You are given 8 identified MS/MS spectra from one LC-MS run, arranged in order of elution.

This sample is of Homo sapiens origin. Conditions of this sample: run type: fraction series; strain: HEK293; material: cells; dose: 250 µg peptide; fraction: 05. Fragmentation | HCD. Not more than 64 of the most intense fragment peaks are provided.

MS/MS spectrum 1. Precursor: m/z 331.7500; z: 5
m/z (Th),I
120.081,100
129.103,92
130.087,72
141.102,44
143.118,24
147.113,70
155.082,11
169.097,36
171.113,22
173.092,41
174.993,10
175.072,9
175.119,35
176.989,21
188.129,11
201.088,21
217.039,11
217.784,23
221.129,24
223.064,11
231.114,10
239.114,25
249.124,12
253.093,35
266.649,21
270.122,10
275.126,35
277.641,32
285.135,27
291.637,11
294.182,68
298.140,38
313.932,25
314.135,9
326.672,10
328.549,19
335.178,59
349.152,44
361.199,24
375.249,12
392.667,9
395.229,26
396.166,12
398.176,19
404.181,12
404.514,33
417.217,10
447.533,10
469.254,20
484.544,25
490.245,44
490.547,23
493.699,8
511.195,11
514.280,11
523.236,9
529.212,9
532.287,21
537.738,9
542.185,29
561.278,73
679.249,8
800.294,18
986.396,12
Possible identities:
1. PAEFHDSSDHHTFK 0.99
Theoretical neutral mass: 1653.7172 Da
Order not shown by the fragments: P1-A2, S8-D9
Peak labels:
mz,ion
120.081,immonium F
129.103,y(1)-18
130.087,y(1)-17
141.102,a(2)
147.113,y(1)
169.097,b(2)
266.649,y(4)^2
291.637,b(5)^2
294.182,y(2)
298.140,b(3)
335.178,y(5)^2
349.152,b(6)^2
392.667,b(7)^2
395.229,y(3)
404.181,y(10)^3
493.699,b(9)^2
514.280,y(4)-18
532.287,y(4)
986.396,b(9)

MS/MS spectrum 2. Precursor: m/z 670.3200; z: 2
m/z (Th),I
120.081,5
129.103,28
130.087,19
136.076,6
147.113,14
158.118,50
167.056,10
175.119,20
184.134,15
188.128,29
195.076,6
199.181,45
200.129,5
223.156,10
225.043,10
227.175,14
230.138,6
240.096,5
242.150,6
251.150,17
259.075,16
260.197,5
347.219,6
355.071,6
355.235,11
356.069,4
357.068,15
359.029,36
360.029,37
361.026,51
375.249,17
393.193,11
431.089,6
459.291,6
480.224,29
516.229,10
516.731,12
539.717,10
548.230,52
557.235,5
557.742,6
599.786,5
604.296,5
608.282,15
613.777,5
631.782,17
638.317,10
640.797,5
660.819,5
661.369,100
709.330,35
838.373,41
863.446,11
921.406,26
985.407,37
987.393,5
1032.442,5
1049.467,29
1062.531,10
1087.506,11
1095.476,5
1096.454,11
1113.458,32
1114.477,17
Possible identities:
1. IIQM[+15.9949]ETQSSMR 0.99
Theoretical neutral mass: 1338.6272 Da
Order not shown by the fragments: S9-M10
Peak labels:
mz,ion
175.119,y(1)
199.181,a(2)
227.175,b(2)
355.235,b(3)
393.193,y(3)
480.224,y(4)
548.230,y(9)-18^2
557.235,y(9)^2
557.742,y(9)^2 13C
608.282,y(5)
613.777,y(10)^2
638.317,prec-64^2
709.330,y(6)
838.373,y(7)
921.406,y(8)-64
985.407,y(8)
1049.467,y(9)-64
1113.458,y(9)

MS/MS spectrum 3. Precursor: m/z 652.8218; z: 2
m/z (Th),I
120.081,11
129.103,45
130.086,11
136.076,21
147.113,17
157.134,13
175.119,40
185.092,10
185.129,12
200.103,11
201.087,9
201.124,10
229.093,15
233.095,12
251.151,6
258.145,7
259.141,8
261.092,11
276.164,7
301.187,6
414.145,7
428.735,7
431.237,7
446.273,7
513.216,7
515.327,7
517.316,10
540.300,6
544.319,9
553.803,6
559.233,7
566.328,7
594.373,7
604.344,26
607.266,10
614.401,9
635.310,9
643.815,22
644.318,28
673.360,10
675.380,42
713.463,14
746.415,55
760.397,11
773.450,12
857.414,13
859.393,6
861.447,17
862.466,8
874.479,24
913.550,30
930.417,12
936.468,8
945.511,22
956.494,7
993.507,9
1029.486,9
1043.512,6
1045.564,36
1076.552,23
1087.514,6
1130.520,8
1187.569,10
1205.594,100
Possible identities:
1. [+42.0106]-GEMAQAASAAVTR 0.90
Theoretical neutral mass: 1303.6190 Da
Order not shown by the fragments: A10-V11
Peak labels:
mz,ion
175.119,y(1)
200.103,int(AQ)
201.087,a(2)
201.124,int(VT)
233.095,int(EM-28)
259.141,y(2)-17
261.092,int(EM)
276.164,y(2)
428.735,y(9)-18^2
446.273,y(4)
517.316,y(5)
604.344,y(6)
643.815,prec-18^2
644.318,prec-18^2 13C
675.380,y(7)
746.415,y(8)
874.479,y(9)
945.511,y(10)
1076.552,y(11)
1130.520,b(12)
1187.569,y(12)-18
1205.594,y(12)

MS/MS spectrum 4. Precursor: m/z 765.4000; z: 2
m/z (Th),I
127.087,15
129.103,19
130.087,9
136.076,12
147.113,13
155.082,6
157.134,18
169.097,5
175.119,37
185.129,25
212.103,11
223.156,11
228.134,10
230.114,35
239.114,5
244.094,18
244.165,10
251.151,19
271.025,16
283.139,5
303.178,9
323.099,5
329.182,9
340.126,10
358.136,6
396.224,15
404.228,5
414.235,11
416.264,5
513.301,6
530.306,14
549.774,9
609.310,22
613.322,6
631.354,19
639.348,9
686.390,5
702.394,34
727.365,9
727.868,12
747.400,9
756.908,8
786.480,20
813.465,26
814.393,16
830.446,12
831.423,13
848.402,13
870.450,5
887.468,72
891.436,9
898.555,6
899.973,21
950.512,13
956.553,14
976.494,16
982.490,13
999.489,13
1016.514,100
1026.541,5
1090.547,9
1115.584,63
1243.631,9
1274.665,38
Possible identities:
1. LATQVEGQATNLQR with an M+1 precursor 0.90
Theoretical neutral mass: 1527.8005 Da
Order not shown by the fragments: L1-A2
Peak labels:
mz,ion
157.134,a(2)
175.119,y(1)
185.129,b(2)
212.103,int(TQ-18)
228.134,int(QV)
230.114,int(TQ)
303.178,y(2)
329.182,int(TQV)
396.224,b(4)-18
414.235,b(4)
416.264,y(3)
513.301,b(5)
530.306,y(4)
549.774,y(10)-17^2
613.322,y(11)-18^2
631.354,y(5)
702.394,y(6)
830.446,y(7)
870.450,y(8)-17
887.468,y(8)
982.490,b(10)-17
999.489,y(9)-17
1016.514,y(9)
1115.584,y(10)
1243.631,y(11)

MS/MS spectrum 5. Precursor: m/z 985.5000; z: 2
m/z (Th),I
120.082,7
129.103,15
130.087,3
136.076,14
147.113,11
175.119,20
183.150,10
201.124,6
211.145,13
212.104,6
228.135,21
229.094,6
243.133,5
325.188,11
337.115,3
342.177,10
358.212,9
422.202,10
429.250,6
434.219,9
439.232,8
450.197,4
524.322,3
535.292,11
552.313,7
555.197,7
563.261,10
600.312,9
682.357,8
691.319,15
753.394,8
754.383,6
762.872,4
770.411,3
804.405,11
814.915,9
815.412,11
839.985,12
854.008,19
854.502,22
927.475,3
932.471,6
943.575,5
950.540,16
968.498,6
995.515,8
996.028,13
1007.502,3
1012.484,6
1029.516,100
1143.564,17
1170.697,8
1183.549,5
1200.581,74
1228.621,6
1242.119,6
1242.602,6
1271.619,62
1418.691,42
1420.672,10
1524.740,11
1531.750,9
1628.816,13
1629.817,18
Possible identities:
1. LNNPLFAGNPQLQEQMR 0.98
Theoretical neutral mass: 1968.9840 Da
Order not shown by the fragments: L1-N2, Q15-M16
Peak labels:
mz,ion
120.082,immonium F
175.119,y(1)
183.150,int(PL-28)
211.145,int(PL)
212.104,int(NP)
228.135,b(2)
229.094,int(NN)
325.188,int(NPL)
342.177,b(3)
358.212,int(PLF)
422.202,b(4)-17
429.250,int(PLFA)
434.219,y(3)
439.232,b(4)
524.322,a(5)
535.292,b(5)-17
552.313,b(5)
563.261,y(4)
600.312,int(PLFAGN)
682.357,b(6)-17
691.319,y(5)
753.394,b(7)-17
804.405,y(6)
814.915,y(14)^2
815.412,y(14)^2 13C
932.471,y(7)
1012.484,y(8)-17
1029.516,y(8)
1143.564,y(9)
1183.549,y(10)-17
1200.581,y(10)
1271.619,y(11)
1418.691,y(12)
1628.816,y(14)
1629.817,y(14) 13C

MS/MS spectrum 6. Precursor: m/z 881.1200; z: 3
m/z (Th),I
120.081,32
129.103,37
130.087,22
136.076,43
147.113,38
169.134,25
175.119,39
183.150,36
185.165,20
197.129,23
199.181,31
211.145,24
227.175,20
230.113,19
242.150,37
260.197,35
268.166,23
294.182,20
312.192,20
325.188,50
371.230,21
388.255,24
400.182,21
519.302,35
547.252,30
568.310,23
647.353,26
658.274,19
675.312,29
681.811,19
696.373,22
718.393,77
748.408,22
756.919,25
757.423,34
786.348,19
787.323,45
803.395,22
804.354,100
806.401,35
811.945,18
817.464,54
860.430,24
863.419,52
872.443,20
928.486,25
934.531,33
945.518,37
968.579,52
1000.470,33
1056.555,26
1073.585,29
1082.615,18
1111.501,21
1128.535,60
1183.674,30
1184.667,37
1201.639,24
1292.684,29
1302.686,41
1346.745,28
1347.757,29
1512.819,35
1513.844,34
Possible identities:
1. PSTNFQEPVQPLTQQQVAQMQLK with an M+1 precursor 0.90
Theoretical neutral mass: 2639.3377 Da
Order not shown by the fragments: P1-N4, P8-V9, P11-L12
Peak labels:
mz,ion
120.081,immonium F
129.103,y(1)-18
130.087,y(1)-17
147.113,y(1)
169.134,int(PV-28)
183.150,int(PL-28)
197.129,int(PV)
211.145,int(PL)
230.113,int(TQ)
242.150,int(QL)
260.197,y(2)
294.182,int(PLT-18)
312.192,int(PLT)
325.188,int(PVQ)
371.230,y(3)-17
388.255,y(3)
400.182,b(4)
519.302,y(4)
547.252,b(5)
568.310,int(PLTQQ)
647.353,y(5)
675.312,b(6)
696.373,int(PLTQQQ)
718.393,y(6)
748.408,y(13)-17^2
756.919,y(13)^2
757.423,y(13)^2 13C
786.348,b(7)-18
787.323,b(7)-17
804.354,b(7)
811.945,y(14)-18^2
817.464,y(7)
928.486,y(8)-17
945.518,y(8)
1000.470,b(9)
1056.555,y(9)-17
1073.585,y(9)
1111.501,b(10)-17
1128.535,b(10)
1201.639,y(10)
1302.686,y(11)
1512.819,y(13)

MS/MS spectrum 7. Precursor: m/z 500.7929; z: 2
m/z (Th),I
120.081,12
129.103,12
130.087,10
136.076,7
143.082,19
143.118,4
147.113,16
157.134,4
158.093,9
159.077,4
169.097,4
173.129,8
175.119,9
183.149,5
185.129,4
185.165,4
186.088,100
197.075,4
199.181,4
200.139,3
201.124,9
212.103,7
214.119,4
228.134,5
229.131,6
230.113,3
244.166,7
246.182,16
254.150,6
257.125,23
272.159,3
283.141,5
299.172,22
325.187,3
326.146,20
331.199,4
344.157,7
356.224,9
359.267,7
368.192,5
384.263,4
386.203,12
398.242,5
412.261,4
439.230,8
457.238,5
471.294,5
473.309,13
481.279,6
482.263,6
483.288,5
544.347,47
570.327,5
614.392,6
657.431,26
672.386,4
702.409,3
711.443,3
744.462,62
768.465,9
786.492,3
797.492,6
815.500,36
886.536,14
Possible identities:
1. [+43.0058]-AAASIANIVK 0.99
Theoretical neutral mass: 999.5713 Da
Order not shown by the fragments: none
Peak labels:
mz,ion
129.103,y(1)-18
130.087,y(1)-17
143.082,int(AA)
147.113,y(1)
157.134,int(IA-28)
158.093,a(2)
159.077,int(AS)
173.129,int(SI-28)
185.129,int(IA)
186.088,b(2)
200.139,int(NI-28)
201.124,int(SI)
212.103,int(AAS-18)
228.134,int(NI)
229.131,a(3)
230.113,int(AAS)
246.182,y(2)
254.150,int(ASI-18)
257.125,b(3)
272.159,int(ASI)
299.172,int(IAN)
326.146,b(4)-18
344.157,b(4)
359.267,y(3)
386.203,int(SIAN)
398.242,int(ANIV)
439.230,b(5)-18
457.238,b(5)
473.309,y(4)
544.347,y(5)
657.431,y(6)
744.462,y(7)
797.492,y(8)-18
815.500,y(8)
886.536,y(9)

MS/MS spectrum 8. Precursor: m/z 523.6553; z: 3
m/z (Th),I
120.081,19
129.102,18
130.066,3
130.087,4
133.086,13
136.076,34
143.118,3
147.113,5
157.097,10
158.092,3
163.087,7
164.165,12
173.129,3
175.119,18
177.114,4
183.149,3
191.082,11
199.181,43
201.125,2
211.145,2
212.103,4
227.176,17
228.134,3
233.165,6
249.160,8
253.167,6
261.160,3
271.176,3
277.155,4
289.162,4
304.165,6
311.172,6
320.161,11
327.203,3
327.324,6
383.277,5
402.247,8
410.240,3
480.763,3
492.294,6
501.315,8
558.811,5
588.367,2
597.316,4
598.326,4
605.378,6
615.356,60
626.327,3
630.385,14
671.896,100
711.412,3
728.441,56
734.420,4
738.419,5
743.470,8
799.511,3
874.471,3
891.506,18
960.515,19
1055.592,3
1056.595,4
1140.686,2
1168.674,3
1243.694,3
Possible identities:
1. LLILRPEELGFLR 0.99
Theoretical neutral mass: 1567.9450 Da
Order not shown by the fragments: P6-E7, G10-L12
Peak labels:
mz,ion
120.081,immonium F
158.092,y(1)-17
175.119,y(1)
199.181,a(2)
227.176,b(2)
233.165,int(FL-28)
261.160,int(FL)
271.176,y(2)-17
383.277,int(ILR)
480.763,y(8)^2
492.294,y(4)
558.811,y(9)^2
605.378,y(5)
615.356,y(10)^2
671.896,y(11)^2
728.441,y(12)^2
734.420,y(6)
960.515,y(8)